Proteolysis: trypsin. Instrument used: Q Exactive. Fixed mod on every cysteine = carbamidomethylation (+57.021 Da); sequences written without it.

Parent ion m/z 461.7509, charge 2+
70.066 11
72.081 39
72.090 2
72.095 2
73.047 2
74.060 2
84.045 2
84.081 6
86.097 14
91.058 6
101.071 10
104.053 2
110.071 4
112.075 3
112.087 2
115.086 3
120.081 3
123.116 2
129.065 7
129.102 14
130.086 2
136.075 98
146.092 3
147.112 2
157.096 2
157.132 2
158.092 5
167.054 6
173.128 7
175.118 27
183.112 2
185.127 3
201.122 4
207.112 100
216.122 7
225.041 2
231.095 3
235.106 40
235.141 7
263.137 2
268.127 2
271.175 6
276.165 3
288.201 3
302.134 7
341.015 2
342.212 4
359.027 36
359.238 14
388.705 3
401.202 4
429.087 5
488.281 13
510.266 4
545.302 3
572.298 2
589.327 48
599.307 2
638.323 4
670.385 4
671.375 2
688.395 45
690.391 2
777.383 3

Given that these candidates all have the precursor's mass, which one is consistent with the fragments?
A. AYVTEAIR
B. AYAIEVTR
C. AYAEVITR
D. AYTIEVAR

A: AYVTEAIR. Matched b and y ions: 7 for A, 4 for B, 4 for C and 3 for D.

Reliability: confident
Fragment ions:
mz,ion
72.081,imm. V
74.060,imm. T
84.045,imm. E-18
86.097,imm. L/I
112.087,imm. R-17
136.075,imm. Y
157.132,internal-AI-28
158.092,y1-17
173.128,internal-VT-28
175.118,y1
183.112,internal-VT-18
185.127,internal-AI
201.122,internal-VT
207.112,a2
231.095,internal-TE
235.106,b2
235.141,internal-YV-28
263.137,internal-YV
271.175,y2-17
288.201,y2
302.134,internal-TEA
342.212,y3-17
359.238,y3
401.202,internal-VTEA
488.281,y4
572.298,y5-17
589.327,y5
670.385,y6-18
671.375,y6-17
688.395,y6